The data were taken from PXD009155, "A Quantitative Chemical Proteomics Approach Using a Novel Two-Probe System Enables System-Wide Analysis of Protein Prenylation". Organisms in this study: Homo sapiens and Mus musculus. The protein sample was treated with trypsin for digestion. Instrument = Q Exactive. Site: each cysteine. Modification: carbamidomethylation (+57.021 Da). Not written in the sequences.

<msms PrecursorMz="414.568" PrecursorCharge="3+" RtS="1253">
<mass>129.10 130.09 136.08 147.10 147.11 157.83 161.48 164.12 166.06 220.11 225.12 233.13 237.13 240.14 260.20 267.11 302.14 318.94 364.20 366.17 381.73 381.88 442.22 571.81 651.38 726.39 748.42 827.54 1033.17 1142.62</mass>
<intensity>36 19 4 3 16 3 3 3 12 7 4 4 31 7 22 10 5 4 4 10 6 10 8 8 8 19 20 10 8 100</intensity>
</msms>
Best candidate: VHEKPYVELK
Confidence: firm, 99%
Formula: C58H92N14O16
Monoisotopic mass: 1240.6816 Da
Observed mass: 1240.682 Da
Order not fixed by the main ion series: Y6-E8
Fragment assignments:
y(1)-NH3 130.09
immonium Y 136.08
y(1) 147.11
b(2) 237.13
y(2) 260.20
int(HE) 267.11
b(3) 366.17
y(9)++ 571.81
y(5) 651.38
y(6) 748.42
y(9) 1142.62